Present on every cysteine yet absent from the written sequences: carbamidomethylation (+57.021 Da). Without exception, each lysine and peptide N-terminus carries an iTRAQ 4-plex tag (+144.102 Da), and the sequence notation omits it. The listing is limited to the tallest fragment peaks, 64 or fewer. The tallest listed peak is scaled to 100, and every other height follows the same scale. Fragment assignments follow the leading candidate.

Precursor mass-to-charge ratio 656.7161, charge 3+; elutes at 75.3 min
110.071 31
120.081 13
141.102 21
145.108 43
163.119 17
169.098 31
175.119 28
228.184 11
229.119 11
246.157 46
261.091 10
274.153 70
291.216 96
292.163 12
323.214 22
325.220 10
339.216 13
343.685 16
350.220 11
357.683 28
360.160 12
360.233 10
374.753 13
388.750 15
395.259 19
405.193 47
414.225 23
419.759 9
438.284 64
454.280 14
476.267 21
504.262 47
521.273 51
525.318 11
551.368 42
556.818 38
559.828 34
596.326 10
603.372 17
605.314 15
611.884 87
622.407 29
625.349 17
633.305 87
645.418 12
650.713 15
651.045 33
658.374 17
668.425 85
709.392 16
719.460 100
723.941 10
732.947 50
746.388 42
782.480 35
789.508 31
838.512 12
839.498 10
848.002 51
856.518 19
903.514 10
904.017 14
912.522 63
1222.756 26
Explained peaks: {"291.216": "y1", "438.284": "y2", "551.368": "y3", "622.407": "y4", "719.460": "y5", "360.233": "y5(2+)", "856.518": "y6", "1222.756": "y9", "611.884": "y9(2+)", "668.425": "y10(2+)", "732.947": "y11(2+)", "782.480": "y12(2+)", "848.002": "y13(2+)", "274.153": "b1", "405.193": "b2", "504.262": "b3", "633.305": "b4", "746.388": "b5", "556.818": "b8(2+)", "625.349": "b9(2+)", "709.392": "b11(2+)", "839.498": "y6-17", "603.372": "y9-17(2+)", "723.941": "y11-18(2+)", "246.157": "a1", "476.267": "a3", "605.314": "a4", "650.713": "parent-18(3+)", "651.045": "parent-17(3+)", "141.102": "int. PA-28", "169.098": "int. PA", "229.119": "int. VE", "360.160": "int. MVE", "110.071": "immonium H", "120.081": "immonium F", "145.108": "tag ion"}
Match: EMVELPLRHPALFK
Match probability: 99%
Modifications: only the fixed ones
Molecular formula: C86[13C]6H150N22[15N]2O21S
Bond coverage: 11 of 13
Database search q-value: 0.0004
Observed mass: 1967.126 Da
Order not shown by the fragments: P6-R8

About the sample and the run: The biological source of the sample is Homo sapiens. Sample details: strain: HCT116; material: cells; health: colorectal cancer; itraq mix: metastatic clone (116, 117) vs non-metastatic parent clone (114, 115). Cleaved with trypsin. For these measurements the instrument was LTQ Orbitrap Velos.